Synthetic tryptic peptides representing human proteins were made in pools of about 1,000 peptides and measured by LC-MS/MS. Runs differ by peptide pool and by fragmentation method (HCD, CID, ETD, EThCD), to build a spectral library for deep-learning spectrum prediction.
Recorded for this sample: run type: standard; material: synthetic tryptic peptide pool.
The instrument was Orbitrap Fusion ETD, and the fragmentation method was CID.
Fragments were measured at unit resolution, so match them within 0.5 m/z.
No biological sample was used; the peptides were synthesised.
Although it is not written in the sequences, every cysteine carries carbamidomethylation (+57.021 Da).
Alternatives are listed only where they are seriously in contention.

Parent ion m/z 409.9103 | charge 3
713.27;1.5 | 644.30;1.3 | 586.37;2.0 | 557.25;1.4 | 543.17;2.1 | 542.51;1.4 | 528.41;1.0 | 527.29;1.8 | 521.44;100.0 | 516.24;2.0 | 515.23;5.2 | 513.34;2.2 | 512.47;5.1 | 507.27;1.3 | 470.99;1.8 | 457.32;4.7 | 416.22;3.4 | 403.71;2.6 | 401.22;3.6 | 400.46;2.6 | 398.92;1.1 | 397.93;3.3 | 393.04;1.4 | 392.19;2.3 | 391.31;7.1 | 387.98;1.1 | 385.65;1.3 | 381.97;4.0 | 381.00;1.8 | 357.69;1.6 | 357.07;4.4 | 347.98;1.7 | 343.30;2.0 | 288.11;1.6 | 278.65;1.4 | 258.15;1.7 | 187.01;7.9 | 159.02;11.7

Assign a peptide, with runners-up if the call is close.
SVQRLEVQLR
Est. probability: 0.99

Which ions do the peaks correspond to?
y8(2+) 521.44
a2 159.02
b2 187.01
y4 515.23
y7(2+) 457.32
b6(2+) 357.07
y3 416.22
y4 iso1 516.24

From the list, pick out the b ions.
b2 and b6.

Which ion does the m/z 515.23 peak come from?
What appears at m/z 515.23 is y4, namely the last 4 residues (VQLR), charge 1+.

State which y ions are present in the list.
y3, y4, y7 and y8.

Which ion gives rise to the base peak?
The peak at m/z 521.44 belongs to y8(2+), i.e. the last 8 residues (QRLEVQLR), charge 2+.